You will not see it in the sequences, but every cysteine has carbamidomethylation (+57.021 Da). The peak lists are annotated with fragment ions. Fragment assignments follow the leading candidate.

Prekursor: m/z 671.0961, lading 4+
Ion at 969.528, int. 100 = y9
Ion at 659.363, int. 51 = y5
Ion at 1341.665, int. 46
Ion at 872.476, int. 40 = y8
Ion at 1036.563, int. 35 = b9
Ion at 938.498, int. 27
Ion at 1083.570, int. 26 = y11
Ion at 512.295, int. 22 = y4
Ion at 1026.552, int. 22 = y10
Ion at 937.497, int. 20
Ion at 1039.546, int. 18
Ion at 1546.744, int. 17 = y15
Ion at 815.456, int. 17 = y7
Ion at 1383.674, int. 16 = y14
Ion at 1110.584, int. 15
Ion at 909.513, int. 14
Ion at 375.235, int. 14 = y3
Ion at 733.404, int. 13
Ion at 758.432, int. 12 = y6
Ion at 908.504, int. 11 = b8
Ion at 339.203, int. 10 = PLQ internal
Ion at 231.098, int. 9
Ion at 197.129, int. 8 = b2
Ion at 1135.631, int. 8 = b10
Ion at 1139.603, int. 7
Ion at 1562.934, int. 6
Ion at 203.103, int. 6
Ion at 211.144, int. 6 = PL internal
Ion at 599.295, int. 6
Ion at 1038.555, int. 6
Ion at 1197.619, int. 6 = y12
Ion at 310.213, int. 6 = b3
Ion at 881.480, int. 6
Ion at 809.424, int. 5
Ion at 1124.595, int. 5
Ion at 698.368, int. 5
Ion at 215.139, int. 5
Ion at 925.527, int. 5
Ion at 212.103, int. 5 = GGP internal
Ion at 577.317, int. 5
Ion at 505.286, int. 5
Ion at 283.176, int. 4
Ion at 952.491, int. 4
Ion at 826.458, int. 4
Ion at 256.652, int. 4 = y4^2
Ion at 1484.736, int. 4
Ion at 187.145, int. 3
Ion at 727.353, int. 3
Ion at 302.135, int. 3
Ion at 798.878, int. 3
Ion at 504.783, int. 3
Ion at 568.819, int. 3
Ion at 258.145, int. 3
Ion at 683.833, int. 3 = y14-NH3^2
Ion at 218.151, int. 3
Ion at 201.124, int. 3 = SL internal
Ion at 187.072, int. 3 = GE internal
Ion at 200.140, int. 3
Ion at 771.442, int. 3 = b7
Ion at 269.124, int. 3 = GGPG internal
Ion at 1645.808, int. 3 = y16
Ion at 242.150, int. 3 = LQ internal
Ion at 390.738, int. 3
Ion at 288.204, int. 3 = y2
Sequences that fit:
1) VPLQYGIHQVYGENGGPGGVFHSLR - secure
Modified residues: none
Elemental formula: C122H181N35O34
Calculated mass: 2680.3510 Da
Mass error: +1.6 ppm
Bond coverage: 18 of 24
Order not fixed by the main ion series: V1-P2, Q4-I7, G12-E13, L24-R25

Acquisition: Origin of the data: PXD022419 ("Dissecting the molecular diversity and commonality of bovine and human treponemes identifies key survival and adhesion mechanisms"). Recorded for this sample: organism: Treponema phagedenis; material: cell pellet. The protease here was trypsin. Spectra from Q Exactive.